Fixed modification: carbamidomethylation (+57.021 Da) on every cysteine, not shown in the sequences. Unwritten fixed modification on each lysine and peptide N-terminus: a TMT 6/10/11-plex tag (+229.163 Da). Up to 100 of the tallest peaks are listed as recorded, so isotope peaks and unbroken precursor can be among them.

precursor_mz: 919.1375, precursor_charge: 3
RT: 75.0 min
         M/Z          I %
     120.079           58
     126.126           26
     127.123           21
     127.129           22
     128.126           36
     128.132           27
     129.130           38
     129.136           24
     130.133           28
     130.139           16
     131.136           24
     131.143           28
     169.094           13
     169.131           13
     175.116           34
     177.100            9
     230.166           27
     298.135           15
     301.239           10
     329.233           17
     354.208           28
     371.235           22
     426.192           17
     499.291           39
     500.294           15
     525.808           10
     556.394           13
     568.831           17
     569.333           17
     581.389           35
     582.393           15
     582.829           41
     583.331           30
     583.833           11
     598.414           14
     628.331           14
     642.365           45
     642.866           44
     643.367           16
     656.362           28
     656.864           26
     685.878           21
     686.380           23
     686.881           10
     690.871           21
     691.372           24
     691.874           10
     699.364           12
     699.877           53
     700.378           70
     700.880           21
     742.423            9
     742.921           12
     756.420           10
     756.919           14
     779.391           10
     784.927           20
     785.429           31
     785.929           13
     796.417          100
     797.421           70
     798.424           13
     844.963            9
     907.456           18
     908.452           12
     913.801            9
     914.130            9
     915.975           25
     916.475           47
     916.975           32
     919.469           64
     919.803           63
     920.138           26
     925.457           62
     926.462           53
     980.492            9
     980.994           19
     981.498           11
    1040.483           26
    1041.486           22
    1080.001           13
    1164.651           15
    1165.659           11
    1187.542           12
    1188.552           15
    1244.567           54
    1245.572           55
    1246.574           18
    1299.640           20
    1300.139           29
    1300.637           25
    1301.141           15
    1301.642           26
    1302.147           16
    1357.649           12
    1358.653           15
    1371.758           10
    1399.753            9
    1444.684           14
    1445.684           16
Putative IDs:
1. VLRPPGGGSNFSLGFDEPAEQPVR, probability 99%
Mods: only the fixed ones; Molecular formula: C120[13C]4H192N33[15N]O37; Species: Mus musculus; Neutral mass: 2754.391 Da
Marked peaks: 796.417: y7; 700.378: b12++ isotope; 797.421: y7 isotope; 925.457: y8; 120.079: immonium F; 1245.572: y11 isotope; 1244.567: y11; 699.877: b12++; 926.462: y8 isotope; 916.475: b16++ isotope; 582.829: b10++; 499.291: y4; 129.130: reporter ion; 128.126: reporter ion; 581.389: b3-NH3; 175.116: y1; 916.975: b16++ 2nd isotope; 785.429: b14++ isotope; 583.331: b10++ isotope; 130.133: reporter ion; 354.208: y3-NH3; 131.143: reporter ion; 656.362: b11++; 128.132: reporter ion; 230.166: cleaved tag; 126.126: reporter ion; 656.864: b11++ isotope; 1040.483: y9; 915.975: b16++; 131.136: reporter ion; 129.136: reporter ion; 691.372: b12-H2O++ isotope; 371.235: y3; 1041.486: y9 isotope; 127.129: reporter ion; 700.880: b12++ 2nd isotope; 127.123: reporter ion; 690.871: b12-H2O++; 784.927: b14++; 980.994: b17++ isotope; 907.456: y8-H2O; 1246.574: y11 2nd isotope; 329.233: b1; 426.192: internal-PAEQ; 130.139: reporter ion; 1445.684: y13 isotope; 298.135: internal-EPA; 1164.651: b10; 500.294: y4 isotope; 582.393: b3-NH3 isotope; 1188.552: y10 isotope; 1358.653: y12 isotope; 756.919: b13++ isotope; 598.414: b3; 1444.684: y13; 628.331: y5; 798.424: y7 2nd isotope; 785.929: b14++ 2nd isotope; 169.094: internal-PA; 1187.542: y10; 908.452: y8-H2O isotope; 1357.649: y12; 699.364: y6; 981.498: b17++ 2nd isotope; 583.833: b10++ 2nd isotope; 1165.659: b10 isotope; 756.420: b13++; 779.391: y7-NH3; 525.808: b9++; 301.239: a1; 691.874: b12-H2O++ 2nd isotope; 980.492: b17++

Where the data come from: The specimen is from Mus musculus. The sample: run type: fraction series; material: striatum; mixed conditions: vehicle + L-dopa and sitagliptin + L-dopa; fraction: fraction 07. The digestion used trypsin. The instrument in this experiment was Orbitrap Exploris 240; ions were fragmented by HCD.